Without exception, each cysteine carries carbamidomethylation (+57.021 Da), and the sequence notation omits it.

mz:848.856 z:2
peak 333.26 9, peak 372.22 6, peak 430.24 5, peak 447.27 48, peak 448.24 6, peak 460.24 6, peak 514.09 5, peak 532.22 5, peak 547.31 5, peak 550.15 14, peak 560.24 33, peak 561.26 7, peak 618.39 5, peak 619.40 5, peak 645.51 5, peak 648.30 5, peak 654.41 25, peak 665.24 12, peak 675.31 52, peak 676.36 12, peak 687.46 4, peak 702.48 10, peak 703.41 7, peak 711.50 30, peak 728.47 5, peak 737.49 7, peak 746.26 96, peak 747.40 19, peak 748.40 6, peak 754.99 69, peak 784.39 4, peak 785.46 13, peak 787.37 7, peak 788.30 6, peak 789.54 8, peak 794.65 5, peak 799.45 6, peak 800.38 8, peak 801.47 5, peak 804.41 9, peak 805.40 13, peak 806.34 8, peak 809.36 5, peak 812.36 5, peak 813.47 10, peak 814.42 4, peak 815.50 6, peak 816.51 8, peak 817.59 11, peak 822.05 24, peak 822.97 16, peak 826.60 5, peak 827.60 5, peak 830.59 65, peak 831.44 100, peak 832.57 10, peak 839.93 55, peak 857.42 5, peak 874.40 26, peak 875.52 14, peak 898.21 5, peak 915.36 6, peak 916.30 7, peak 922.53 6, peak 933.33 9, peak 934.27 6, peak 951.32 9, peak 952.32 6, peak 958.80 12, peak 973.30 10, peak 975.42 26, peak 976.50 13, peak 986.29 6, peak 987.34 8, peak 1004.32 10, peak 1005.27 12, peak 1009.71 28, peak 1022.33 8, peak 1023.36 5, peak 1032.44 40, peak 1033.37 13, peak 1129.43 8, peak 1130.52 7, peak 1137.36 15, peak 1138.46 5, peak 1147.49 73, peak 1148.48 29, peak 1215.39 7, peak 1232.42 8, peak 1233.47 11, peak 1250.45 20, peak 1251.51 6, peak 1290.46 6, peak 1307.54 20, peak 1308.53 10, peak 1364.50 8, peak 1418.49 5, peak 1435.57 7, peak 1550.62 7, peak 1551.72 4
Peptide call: STSNCNGTEADINADK
Estimated confidence: very high
Not ruled out: nothing close
Chemical formula: C64H105N21O31S; Backbone bonds with an ion: 12 of 15; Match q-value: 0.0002
Matched peaks: 333.26 y3, 372.22 b4-H2O, 430.24 y4-NH3, 447.27 y4, 448.24 y4+i, 532.22 b5-H2O, 550.15 b5, 560.24 y5, 561.26 y5+i, 654.41 y12(2+), 675.31 y6, 676.36 y6+i, 711.50 y13(2+), 746.26 y7, 747.40 y7+i, 754.99 y14(2+), 805.40 y15(2+), 839.93 precursor-H2O(2+), 857.42 y8-H2O, 933.33 b9-H2O, 951.32 b9, 952.32 b9+i, 1004.32 b10-H2O, 1005.27 b10-NH3, 1022.33 b10, 1023.36 b10+i, 1129.43 y11-H2O, 1137.36 b11, 1138.46 b11+i, 1147.49 y11, 1148.48 y11+i, 1232.42 b12-H2O, 1233.47 b12-NH3, 1250.45 b12, 1251.51 b12+i, 1290.46 y12-NH3, 1307.54 y12, 1308.53 y12+i, 1364.50 b13, 1418.49 b14-NH3, 1435.57 b14, 1550.62 b15, 1551.72 b15+i

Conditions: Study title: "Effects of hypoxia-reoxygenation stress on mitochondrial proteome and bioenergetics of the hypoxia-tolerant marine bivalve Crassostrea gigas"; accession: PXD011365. Species sampled: Magallana gigas. Conditions of this sample: material: gill mitochondria; extract: phosphoprotein-enriched mitochondrial proteins. The digestion used trypsin. MS2 resolution: low (0.5 m/z tolerance).